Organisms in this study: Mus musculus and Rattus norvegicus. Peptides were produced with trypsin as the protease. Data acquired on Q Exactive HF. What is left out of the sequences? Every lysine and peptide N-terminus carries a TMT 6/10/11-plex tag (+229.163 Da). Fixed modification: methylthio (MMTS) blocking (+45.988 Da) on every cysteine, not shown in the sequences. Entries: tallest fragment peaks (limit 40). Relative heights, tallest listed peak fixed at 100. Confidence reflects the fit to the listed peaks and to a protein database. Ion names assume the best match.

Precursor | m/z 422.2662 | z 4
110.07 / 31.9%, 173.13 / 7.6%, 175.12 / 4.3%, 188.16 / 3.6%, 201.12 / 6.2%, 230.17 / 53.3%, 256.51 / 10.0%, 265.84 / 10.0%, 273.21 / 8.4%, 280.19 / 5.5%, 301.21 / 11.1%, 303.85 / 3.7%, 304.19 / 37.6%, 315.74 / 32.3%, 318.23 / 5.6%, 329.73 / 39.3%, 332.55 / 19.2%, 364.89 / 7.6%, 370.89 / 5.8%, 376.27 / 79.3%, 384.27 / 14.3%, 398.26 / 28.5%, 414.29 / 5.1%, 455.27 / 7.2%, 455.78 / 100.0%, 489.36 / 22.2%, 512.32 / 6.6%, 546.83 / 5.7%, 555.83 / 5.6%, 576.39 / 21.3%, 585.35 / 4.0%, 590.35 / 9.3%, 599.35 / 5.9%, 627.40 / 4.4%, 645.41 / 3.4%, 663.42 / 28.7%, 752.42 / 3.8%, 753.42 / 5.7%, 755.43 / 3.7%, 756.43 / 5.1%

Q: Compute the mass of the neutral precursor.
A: Evaluating 4 × (m/z − 1.00728) gives 1685.036 Da.

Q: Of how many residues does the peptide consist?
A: Residue count: 9.

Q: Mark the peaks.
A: y1 +K at 376.27, y2 +I at 489.36, y3 +S at 576.39, y4 +S at 663.42, b1 +A at 301.21, b2^2 +K at 329.73, b3^2 +H at 398.26, b3^3 at 265.84, b4^2 +D at 455.78, b4^3 at 304.19, b5^2 +I at 512.32, b6^2 +S at 555.83, b6^3 at 370.89, b7^2 +S at 599.35, y4-18 at 645.41, b6-18^2 at 546.83, b7-18^2 at 590.35, a1 at 273.21, internal IS-28 at 173.13, internal IS at 201.12, imm(H) at 110.07, tag ion at 230.17

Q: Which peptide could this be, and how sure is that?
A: AKHDISSIK (99%)

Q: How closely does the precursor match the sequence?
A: Theoretical m/z = 422.2684, thus error = -5.2 ppm.

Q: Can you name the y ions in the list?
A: y1, y2, y3 and y4.